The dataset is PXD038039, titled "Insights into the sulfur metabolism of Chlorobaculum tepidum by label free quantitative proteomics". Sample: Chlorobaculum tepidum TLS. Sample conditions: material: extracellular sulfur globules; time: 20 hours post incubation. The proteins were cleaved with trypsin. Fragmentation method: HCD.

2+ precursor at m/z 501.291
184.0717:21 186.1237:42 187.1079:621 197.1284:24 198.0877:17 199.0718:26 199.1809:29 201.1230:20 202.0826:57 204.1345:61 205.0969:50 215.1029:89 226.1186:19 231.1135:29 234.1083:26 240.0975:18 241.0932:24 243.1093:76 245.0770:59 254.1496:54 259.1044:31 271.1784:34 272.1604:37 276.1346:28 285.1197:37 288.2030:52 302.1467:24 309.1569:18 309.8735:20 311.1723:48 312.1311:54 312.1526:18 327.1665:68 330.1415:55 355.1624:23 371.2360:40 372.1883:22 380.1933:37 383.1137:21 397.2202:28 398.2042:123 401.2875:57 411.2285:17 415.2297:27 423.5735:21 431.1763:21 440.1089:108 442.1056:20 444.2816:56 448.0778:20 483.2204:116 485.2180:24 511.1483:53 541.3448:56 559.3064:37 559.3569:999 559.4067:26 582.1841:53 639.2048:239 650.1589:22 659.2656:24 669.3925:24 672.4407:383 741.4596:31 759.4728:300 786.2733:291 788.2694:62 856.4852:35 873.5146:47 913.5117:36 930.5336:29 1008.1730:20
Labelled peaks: 184.0717 (int NS-H2O), 201.1230 (int SL), 202.0826 (int NS), 241.0932 (int GNS-H2O), 243.1093 (b(3)), 254.1496 (int LGT-H2O), 259.1044 (int GNS), 271.1784 (y(2)-NH3), 272.1604 (int LGT), 288.2030 (y(2)), 302.1467 (a(4)), 312.1311 (b(4)-H2O), 330.1415 (b(4)), 371.2360 (y(7)-H2O^2), 372.1883 (int GNSL), 401.2875 (y(3)), 483.2204 (b(6)-NH3), 541.3448 (y(5)-H2O), 559.3569 (y(5)), 672.4407 (y(6)), 741.4596 (y(7)-H2O), 759.4728 (y(7)), 856.4852 (y(8)-NH3), 873.5146 (y(8)), 913.5117 (y(9)-NH3), 930.5336 (y(9))
Candidate sequences:
  AGNSLGTLLR	very high, 99%
Elemental formula: C42H76N14O14; Share of listed intensity explained: 49%; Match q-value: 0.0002; Organism: Chlorobaculum tepidum; Order not shown by the fragments: G6-T7, L9-R10